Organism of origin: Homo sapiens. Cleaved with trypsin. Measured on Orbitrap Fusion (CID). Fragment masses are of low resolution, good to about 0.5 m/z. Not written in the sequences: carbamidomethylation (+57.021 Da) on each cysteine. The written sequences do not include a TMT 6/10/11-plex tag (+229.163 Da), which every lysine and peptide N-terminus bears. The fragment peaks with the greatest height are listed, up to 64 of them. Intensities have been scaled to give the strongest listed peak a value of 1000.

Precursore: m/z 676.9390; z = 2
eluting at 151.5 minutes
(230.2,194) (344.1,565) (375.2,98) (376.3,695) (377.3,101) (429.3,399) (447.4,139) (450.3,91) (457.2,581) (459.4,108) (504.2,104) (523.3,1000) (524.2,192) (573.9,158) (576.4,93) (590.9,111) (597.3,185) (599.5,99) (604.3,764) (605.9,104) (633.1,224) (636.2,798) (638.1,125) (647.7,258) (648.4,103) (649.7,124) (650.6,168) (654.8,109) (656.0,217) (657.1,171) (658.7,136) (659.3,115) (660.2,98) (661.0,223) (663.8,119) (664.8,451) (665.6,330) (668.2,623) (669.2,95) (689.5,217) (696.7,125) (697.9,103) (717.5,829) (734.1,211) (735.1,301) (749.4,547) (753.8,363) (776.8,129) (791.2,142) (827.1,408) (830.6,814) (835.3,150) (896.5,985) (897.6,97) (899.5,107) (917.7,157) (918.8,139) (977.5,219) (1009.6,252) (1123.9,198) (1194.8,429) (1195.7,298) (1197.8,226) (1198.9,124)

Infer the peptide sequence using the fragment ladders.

Taking the precursor at m/z 676.9390 with its charge of 2+, we get a neutral mass of 1351.863 Da.

y ions: C-terminus first, starting mass water plus a proton (19.018):
y1 376.3: +357.3 = K(+229.16)
y2 523.3: +147.0 = F
y3 636.2: +112.9 = L/I
y4 749.4: +113.2 = L/I
y5 896.5: +147.1 = F
y6 1009.6: +113.1 = L/I
From the last y ion to the intact peptide (MH+): 343.3 = N with the terminal +229.16

The b ions, taken from the N-terminus, build up from a proton (1.007):
b1 344.1: +343.1 = N with the terminal +229.16
b2 457.2: +113.1 = L/I
b3 604.3: +147.1 = F
b5 830.6: +226.3 = possibly E + P, or L/I + L/I (order not shown)
b6 977.5: +146.9 = F
Taking water and the last b ion from MH+ leaves 357.4 = K(+229.16)

Peptide match NIFLLFK; calc. mass 1351.863 Da. Caveat: nothing in these steps tells L from I.

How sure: secure
Assignments:
b1	344.1
y4++	375.2
y1	376.3
y1 iso1	377.3
a2	429.3
b2	457.2
y2	523.3
y2 iso1	524.2
a3	576.4
b3	604.3
y3	636.2
prec-H2O++	668.2
y4	749.4
b5	830.6
y5	896.5
y5 iso1	897.6
b6	977.5
y6	1009.6